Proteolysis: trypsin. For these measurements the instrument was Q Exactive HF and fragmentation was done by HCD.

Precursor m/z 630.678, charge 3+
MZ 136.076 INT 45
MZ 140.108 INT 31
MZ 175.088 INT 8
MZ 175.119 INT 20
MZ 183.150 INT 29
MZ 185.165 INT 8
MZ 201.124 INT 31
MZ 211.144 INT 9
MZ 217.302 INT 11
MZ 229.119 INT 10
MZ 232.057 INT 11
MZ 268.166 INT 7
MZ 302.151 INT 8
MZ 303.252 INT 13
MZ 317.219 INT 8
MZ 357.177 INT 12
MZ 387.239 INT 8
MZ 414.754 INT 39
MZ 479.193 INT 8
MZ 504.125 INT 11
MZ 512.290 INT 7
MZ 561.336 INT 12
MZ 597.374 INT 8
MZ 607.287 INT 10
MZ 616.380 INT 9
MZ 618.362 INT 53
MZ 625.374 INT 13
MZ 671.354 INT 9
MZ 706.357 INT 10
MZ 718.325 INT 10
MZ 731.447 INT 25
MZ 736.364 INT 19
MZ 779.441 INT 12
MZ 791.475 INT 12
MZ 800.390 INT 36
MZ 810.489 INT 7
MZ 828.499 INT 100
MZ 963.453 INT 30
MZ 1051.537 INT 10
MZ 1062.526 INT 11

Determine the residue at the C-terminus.
Lysine, K.

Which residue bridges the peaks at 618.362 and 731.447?
Spacing 113.085 -> leucine or isoleucine (L/I), residue mass 113.084.

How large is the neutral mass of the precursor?
Result 1889.012 Da; calc: (m/z − 1.00728) × 3.

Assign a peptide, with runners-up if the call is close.
DIQKWEYVPLGPFLGK
Certainty: almost certain, 99%

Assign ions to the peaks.
| m/z | ion |
|---|---|
| 136.08 | imm(Y) |
| 183.15 | int. PL-CO |
| 201.12 | a2 |
| 211.14 | int. PL |
| 229.12 | b2 |
| 268.17 | int. PLG |
| 302.15 | int. GPF |
| 317.22 | y3 |
| 357.18 | b3 |
| 414.75 | y8 2+ |
| 479.19 | int. WEY |
| 512.29 | int. PLGPF |
| 561.34 | y5 |
| 607.29 | int. KWEY |
| 618.36 | y6 |
| 625.37 | int. PLGPFL |
| 671.35 | b5 |
| 731.45 | y7 |
| 800.39 | b6 |
| 828.50 | y8 |
| 963.45 | b7 |
| 1062.53 | b8 |

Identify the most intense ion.
Ion y8 is the peak at m/z 828.499: the last 8 residues (PLGPFLGK), charge 1+.

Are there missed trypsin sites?
1 found, after K4.

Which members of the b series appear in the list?
b2, b3, b5, b6, b7 and b8.

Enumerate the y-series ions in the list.
y3, y5, y6, y7 and y8.